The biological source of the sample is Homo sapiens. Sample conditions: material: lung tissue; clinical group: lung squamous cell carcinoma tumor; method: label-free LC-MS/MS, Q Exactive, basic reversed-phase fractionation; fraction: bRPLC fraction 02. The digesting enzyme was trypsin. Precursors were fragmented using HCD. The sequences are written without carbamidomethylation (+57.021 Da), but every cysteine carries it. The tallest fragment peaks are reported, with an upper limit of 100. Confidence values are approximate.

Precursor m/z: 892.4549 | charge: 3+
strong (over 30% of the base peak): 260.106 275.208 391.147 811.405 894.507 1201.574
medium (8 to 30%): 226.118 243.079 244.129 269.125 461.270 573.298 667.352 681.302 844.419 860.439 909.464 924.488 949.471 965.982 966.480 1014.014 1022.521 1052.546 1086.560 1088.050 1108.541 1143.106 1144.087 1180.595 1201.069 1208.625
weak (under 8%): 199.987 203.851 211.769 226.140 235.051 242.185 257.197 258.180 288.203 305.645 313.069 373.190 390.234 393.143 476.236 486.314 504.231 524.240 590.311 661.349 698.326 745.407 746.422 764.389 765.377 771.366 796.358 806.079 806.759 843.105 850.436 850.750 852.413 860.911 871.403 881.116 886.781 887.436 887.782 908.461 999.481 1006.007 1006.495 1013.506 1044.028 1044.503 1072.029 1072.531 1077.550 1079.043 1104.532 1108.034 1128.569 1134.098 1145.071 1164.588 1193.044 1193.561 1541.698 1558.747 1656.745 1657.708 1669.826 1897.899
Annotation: y2 +KK at 275.208 | y3 +D at 390.234 | y4 +A at 461.270 | y5 +E at 590.311 | y6 +A at 661.349 | y10++ at 573.298 | y15++ at 844.419 | y16++ +K at 908.461 | y17++ +D at 965.982 | y18++ +L at 1022.521 | y19++ +K at 1086.560 | y20++ +L at 1143.106 | y21++ +M at 1208.625 | b2 +MQ at 260.106 | b3 +M at 391.147 | b4 +L at 504.231 | b6 +KL at 745.407 | b7 +D at 860.439 | b19++ at 1108.034 | b21++ +AD at 1201.069 | y2-H2O at 257.197 | y2-NH3 at 258.180 | y10-NH3 at 1128.569 | y18-H2O++ at 1013.506 | y18-NH3++ at 1014.014 | y19-H2O++ at 1077.550 | y20-H2O++ at 1134.098 | b2-NH3 at 243.079 | b14-NH3 at 1669.826 | b17-NH3++ at 999.481 | a4 at 476.236 | prec-NH3+++ at 886.781 | internal LK at 242.185 | internal DK at 244.129 | internal QML at 373.190 | internal MLKL at 486.314 | y17++ M+1 at 966.480 | b21++ M+1 at 1201.574
Proposed peptide: MQMLKLDKENALDRAEQAEADKK
Confidence: toss-up
Not ruled out: MQMLKLDKENAIDRAEQAEADKK - toss-up
Precursor neutral mass: 2674.343 Da